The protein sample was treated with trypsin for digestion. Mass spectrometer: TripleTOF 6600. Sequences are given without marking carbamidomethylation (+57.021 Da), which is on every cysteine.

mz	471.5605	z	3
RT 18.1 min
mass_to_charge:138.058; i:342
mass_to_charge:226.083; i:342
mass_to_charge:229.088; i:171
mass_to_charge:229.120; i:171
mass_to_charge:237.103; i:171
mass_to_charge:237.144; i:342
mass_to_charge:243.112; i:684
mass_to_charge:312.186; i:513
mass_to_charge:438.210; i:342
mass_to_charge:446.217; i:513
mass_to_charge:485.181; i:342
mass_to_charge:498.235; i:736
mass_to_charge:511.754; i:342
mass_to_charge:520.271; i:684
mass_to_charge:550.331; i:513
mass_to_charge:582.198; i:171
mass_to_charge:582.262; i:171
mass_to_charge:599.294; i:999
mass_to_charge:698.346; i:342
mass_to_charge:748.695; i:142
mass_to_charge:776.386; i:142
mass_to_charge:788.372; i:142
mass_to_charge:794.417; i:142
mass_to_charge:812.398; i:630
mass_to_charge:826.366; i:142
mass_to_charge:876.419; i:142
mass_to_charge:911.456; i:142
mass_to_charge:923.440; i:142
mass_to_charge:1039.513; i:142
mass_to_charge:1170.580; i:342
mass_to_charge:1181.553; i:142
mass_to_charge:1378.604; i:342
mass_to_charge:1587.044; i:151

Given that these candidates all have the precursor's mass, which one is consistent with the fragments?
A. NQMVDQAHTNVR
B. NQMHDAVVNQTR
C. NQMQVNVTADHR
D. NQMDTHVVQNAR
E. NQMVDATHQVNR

Which one? C, NQMQVNVTADHR.

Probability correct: 0.99
Peak assignments: {"226.083": "b_2-17", "243.112": "b_2", "485.181": "b_4-17", "498.235": "y_4", "511.754": "y_9-17^2", "520.271": "y_9^2", "582.262": "y_5-17", "599.294": "y_5", "698.346": "y_6", "812.398": "y_7", "911.456": "y_8", "1039.513": "y_9", "1170.580": "y_10"}